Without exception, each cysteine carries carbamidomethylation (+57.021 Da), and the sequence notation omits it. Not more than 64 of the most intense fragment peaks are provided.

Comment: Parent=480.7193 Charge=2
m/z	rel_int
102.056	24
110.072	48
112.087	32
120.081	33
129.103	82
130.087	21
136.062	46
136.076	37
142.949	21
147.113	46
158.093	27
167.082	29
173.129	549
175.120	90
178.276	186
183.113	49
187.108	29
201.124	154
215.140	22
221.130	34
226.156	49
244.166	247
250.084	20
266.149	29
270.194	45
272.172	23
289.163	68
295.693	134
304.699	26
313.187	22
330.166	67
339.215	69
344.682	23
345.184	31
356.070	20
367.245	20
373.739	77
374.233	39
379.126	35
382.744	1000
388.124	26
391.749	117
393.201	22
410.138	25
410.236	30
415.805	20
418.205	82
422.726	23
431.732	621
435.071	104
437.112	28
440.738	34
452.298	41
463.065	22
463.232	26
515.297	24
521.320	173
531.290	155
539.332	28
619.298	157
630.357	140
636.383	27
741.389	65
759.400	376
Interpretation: RLS(+79.97)LS(+79.97)PK
Conf.: 0.99
Modifications: phosphorylation on S3 and phosphorylation on S5
Calculated monoisotopic mass: 959.4242 Da
Measured neutral mass: 959.424 Da
Peak identities:
112.09 → R-NH3 immonium
129.10 → y1-H2O
130.09 → y1-NH3
147.11 → y1
226.16 → y2-H2O
244.17 → y2
270.19 → b2
313.19 → y3-H3PO4
339.22 → b3-H3PO4
431.73 → p-H3PO4++
452.30 → b4-H3PO4
619.30 → b5-H3PO4

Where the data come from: The study's record names Saccharomyces cerevisiae and Homo sapiens. Recorded for this sample: extract: phosphopeptides (Fe(III)-IMAC enrichment). Mass spectrometer: Orbitrap Fusion Lumos.